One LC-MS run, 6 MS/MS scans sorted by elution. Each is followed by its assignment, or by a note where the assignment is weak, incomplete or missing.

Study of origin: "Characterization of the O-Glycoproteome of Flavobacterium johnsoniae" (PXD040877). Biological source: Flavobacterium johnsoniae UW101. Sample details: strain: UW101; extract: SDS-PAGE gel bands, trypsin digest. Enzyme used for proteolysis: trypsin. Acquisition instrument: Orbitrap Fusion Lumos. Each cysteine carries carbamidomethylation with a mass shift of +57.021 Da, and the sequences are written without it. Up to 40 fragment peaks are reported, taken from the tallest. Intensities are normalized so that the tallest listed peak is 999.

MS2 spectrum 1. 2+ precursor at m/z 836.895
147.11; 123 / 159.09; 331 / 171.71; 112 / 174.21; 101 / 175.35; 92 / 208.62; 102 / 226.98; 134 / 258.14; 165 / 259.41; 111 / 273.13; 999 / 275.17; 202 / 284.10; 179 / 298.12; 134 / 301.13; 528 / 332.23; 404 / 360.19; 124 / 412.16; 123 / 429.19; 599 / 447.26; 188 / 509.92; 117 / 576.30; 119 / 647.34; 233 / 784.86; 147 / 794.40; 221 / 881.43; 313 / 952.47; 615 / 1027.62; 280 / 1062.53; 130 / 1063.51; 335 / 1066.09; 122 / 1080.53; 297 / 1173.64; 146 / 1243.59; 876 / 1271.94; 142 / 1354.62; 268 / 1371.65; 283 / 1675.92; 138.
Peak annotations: 147.11 [y1], 159.09 [imm. W], 273.13 [a2], 284.10 [b2-NH3], 301.13 [b2], 332.23 [y3], 412.16 [b3-NH3], 429.19 [b3], 447.26 [y4], 576.30 [y5], 647.34 [y6], 794.40 [y7], 881.43 [y8], 952.47 [y9], 1062.53 [y10-H2O], 1063.51 [y10-NH3], 1080.53 [y10], 1243.59 [y11], 1354.62 [y12-NH3], 1371.65 [y12]
Candidate: NWQYQASFAEDGKK via the M+1 peak
Posterior probability: 0.99
Mods: none
Monoisotopic mass: 1670.7689 Da
Backbone bonds with an ion: 11 of 13
Protein: YD repeat protein (Fjoh_0606, A5FMC0)
Neutral mass: 1671.775 Da (M+1 peak)

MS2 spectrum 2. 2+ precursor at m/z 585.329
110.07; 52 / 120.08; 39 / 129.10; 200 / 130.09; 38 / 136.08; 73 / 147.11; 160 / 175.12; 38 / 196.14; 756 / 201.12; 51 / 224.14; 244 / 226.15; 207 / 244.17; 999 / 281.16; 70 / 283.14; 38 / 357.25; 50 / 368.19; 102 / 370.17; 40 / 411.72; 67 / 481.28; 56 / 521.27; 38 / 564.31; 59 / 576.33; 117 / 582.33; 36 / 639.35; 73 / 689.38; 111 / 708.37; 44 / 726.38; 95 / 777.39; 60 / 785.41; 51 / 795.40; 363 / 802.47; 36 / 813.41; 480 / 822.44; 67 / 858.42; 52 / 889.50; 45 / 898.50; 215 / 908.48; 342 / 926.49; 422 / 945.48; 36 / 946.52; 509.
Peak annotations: no assignments
Candidate: unidentified
Neutral mass: 1168.643 Da

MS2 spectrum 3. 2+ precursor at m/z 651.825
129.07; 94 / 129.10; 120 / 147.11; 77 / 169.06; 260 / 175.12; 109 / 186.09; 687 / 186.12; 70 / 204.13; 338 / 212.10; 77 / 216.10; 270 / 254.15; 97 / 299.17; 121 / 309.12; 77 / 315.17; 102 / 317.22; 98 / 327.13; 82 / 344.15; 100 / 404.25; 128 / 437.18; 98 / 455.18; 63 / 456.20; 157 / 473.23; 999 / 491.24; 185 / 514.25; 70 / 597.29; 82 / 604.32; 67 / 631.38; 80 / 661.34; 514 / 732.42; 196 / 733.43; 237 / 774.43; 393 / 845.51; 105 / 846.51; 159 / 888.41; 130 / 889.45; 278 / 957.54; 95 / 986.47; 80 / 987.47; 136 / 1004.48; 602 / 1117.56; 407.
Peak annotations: 169.06 [b2-NH3], 175.12 [y1], 186.09 [b2], 299.17 [b3], 344.15 [int IDD], 473.23 [y3-H2O], 491.24 [y3], 604.32 [y4], 661.34 [y5], 774.43 [y6], 889.45 [y7], 986.47 [y8-H2O], 1004.48 [y8], 1117.56 [y9]
Candidate: GQIDDIGIW(ox)NR
Posterior probability: 0.75
Neutral mass: 1301.635 Da

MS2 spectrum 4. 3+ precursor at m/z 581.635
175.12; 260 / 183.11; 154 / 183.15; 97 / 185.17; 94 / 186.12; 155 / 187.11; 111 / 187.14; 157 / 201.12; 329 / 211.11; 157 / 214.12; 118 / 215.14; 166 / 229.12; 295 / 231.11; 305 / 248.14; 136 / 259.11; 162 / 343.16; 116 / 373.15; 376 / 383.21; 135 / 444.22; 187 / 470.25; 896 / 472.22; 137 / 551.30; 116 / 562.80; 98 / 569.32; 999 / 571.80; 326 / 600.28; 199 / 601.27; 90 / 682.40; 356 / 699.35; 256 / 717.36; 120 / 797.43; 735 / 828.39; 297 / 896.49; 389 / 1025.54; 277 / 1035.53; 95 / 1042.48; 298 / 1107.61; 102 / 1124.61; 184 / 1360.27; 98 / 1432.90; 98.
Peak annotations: 175.12 [y1], 186.12 [int NV-CO], 187.11 [int VS], 201.12 [int VE-CO], 211.11 [int VE-H2O], 214.12 [int NV], 229.12 [int VE], 248.14 [a2], 259.11 [b2-NH3], 343.16 [int NVE], 373.15 [b3-NH3], 383.21 [y3], 470.25 [y4], 472.22 [b4-NH3], 551.30 [y5-H2O], 562.80 [y10^2+], 569.32 [y5], 600.28 [b5-H2O], 682.40 [y6], 699.35 [b6-H2O], 717.36 [b6], 797.43 [y7], 828.39 [b7-H2O], 896.49 [y8], 1025.54 [y9], 1042.48 [b9-H2O], 1124.61 [y10]
Candidate: QFNVEVEVDIVSAHR via the M+1 peak
Posterior probability: 0.99
Mods: none
Monoisotopic mass: 1740.8795 Da
Backbone bonds with an ion: 9 of 14
Protein: N5-carboxyaminoimidazole ribonucleotide mutase (purE, A5FMW3)
Neutral mass: 1741.883 Da (M+1 peak)

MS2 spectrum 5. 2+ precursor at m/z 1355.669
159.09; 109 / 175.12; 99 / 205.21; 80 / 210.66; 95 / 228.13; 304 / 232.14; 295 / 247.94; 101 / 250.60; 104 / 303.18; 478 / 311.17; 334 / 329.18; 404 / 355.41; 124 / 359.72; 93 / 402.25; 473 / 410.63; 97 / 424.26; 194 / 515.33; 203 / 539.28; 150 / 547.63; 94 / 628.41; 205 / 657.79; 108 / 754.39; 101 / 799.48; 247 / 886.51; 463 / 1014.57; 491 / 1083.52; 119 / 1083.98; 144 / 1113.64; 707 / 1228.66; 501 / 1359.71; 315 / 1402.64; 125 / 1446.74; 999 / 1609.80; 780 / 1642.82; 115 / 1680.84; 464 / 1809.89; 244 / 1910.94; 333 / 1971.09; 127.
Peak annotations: 159.09 [imm. W], 175.12 [y1], 228.13 [b2], 232.14 [y2], 303.18 [y3], 311.17 [b3-H2O], 329.18 [b3], 402.25 [y4], 424.26 [b4-H2O], 515.33 [y5], 539.28 [b5-NH3], 628.41 [y6], 799.48 [y8], 886.51 [y9], 1014.57 [y10], 1083.52 [b10-NH3], 1113.64 [y11], 1228.66 [y12], 1359.71 [y13], 1446.74 [y14], 1609.80 [y15], 1680.84 [y16], 1809.89 [y17], 1910.94 [y18]
Candidate: LNTLNGWTEAYSMDVQSGNLIVAGR via the M+1 peak
Posterior probability: 0.95
Mods: none
Monoisotopic mass: 2708.3228 Da
Backbone bonds with an ion: 19 of 24
Protein: Hypothetical lipoprotein (Fjoh_4803, A5FAG0)
Neutral mass: 2709.323 Da (M+1 peak)

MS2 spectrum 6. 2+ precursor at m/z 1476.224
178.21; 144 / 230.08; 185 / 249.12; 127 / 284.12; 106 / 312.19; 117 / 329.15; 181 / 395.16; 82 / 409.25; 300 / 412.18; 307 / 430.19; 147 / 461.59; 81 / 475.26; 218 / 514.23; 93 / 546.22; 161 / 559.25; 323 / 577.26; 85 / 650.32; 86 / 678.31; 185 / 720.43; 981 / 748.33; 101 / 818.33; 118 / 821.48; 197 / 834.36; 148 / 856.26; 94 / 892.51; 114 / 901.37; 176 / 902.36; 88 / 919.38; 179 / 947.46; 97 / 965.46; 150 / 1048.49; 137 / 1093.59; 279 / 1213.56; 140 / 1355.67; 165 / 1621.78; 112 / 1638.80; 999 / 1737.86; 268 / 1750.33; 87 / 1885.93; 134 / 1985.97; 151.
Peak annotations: 230.08 [b2], 249.12 [int TF], 284.12 [int PAD], 312.19 [int PTI], 329.15 [b3], 409.25 [y3], 412.18 [b4-H2O], 430.19 [b4], 475.26 [int PTIY], 546.22 [int PADFD], 559.25 [b5-H2O], 577.26 [b5], 678.31 [b6], 720.43 [y6], 748.33 [b7-NH3], 821.48 [y7], 834.36 [b8-H2O], 892.51 [y8], 947.46 [b9-H2O], 965.46 [b9], 1048.49 [b10-H2O], 1093.59 [y10], 1213.56 [b11], 1355.67 [y12], 1621.78 [y15-NH3], 1638.80 [y15], 1737.86 [y16], 1985.97 [y18]
Candidate: DNVTFTSSLTFVPADFDSNATPTIYVK via the M+1 peak
Posterior probability: 0.99
Mods: none
Monoisotopic mass: 2949.4284 Da
Backbone bonds with an ion: 14 of 26
Protein: Endonuclease/exonuclease/phosphatase (Fjoh_0074, A5FNW0)
Neutral mass: 2950.433 Da (M+1 peak)